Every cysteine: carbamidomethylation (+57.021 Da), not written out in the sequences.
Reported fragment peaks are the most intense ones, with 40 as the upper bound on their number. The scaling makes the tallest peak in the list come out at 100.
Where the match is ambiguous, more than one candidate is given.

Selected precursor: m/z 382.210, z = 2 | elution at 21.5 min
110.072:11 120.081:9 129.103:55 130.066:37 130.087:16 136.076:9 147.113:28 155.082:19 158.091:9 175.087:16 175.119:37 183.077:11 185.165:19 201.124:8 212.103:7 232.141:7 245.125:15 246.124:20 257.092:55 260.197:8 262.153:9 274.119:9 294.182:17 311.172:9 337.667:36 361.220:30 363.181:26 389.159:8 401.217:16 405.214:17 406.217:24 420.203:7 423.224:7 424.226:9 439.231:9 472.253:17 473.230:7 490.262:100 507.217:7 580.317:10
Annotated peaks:
y1	147.113
y2	260.197
b2	155.082
y1-H2O	129.103
y1-NH3	130.087
imm(H)	110.072
Top candidate: PGHPDLK [0.35] / something else [0.65]

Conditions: The specimen is from Moorella thermoacetica ATCC 39073. Sample details: strain: ATCC 39073. Enzyme: trypsin. Fragmentation: HCD; instrument: Orbitrap Fusion Lumos.